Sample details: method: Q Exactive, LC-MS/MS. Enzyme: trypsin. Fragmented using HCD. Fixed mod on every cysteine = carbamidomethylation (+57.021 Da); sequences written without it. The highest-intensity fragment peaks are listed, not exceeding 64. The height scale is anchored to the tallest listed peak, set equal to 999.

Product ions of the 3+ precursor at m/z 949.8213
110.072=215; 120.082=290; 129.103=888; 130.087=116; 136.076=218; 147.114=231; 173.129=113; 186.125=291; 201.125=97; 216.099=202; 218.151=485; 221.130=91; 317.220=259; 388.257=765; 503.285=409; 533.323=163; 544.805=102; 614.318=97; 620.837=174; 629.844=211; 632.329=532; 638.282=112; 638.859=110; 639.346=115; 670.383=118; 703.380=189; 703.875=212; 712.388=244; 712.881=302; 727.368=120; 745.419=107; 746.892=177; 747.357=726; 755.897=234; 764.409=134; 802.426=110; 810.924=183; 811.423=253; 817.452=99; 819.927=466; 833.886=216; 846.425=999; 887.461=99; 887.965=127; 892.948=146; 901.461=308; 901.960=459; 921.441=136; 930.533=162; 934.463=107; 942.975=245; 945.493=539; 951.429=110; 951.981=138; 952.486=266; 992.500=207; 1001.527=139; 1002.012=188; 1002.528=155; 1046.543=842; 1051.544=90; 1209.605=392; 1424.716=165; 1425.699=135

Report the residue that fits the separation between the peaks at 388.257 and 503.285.
The difference is 115.028, which corresponds to asparagine (N) with deamidation, residue mass 115.027.

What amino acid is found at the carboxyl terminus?
Lysine, i.e. K.

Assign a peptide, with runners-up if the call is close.
GKPIHHFLGTSTFSQYTVVDEN[Deamidated]AVAK
Chance of being right: 0.99
Also possible: none

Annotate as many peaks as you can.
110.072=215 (immonium H); 120.082=290 (immonium F); 129.103=888 (y1-H2O); 130.087=116 (y1-NH3); 136.076=218 (immonium Y); 147.114=231 (y1); 173.129=113 (n/a); 186.125=291 (b2); 201.125=97 (y2-NH3); 216.099=202 (int SQ); 218.151=485 (y2); 221.130=91 (n/a); 317.220=259 (y3); 388.257=765 (y4); 503.285=409 (y5); 533.323=163 (b5); 544.805=102 (b10++); 614.318=97 (y6-H2O); 620.837=174 (n/a); 629.844=211 (b12-H2O++); 632.329=532 (y6); 638.282=112 (n/a); 638.859=110 (n/a); 639.346=115 (n/a); 670.383=118 (b6); 703.380=189 (b13-H2O++); 703.875=212 (b13-NH3++); 712.388=244 (b13++); 712.881=302 (n/a); 727.368=120 (n/a); 745.419=107 (int PIHHFL); 746.892=177 (b14-H2O++); 747.357=726 (y7); 755.897=234 (b14++); 764.409=134 (n/a); 802.426=110 (n/a); 810.924=183 (b15-H2O++); 811.423=253 (b15-H2O++ isotope); 817.452=99 (b7); 819.927=466 (b15++); 833.886=216 (n/a); 846.425=999 (y8); 887.461=99 (n/a); 887.965=127 (n/a); 892.948=146 (b16-NH3++); 901.461=308 (b16++); 901.960=459 (b16++ isotope); 921.441=136 (n/a); 930.533=162 (b8); 934.463=107 (n/a); 942.975=245 (b17-H2O++); 945.493=539 (y9); 951.429=110 (n/a); 951.981=138 (b17++); 952.486=266 (b17++ isotope); 992.500=207 (n/a); 1001.527=139 (b18++); 1002.012=188 (n/a); 1002.528=155 (n/a); 1046.543=842 (y10); 1051.544=90 (n/a); 1209.605=392 (y11); 1424.716=165 (n/a); 1425.699=135 (n/a)

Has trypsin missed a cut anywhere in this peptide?
Missed cleavages: none.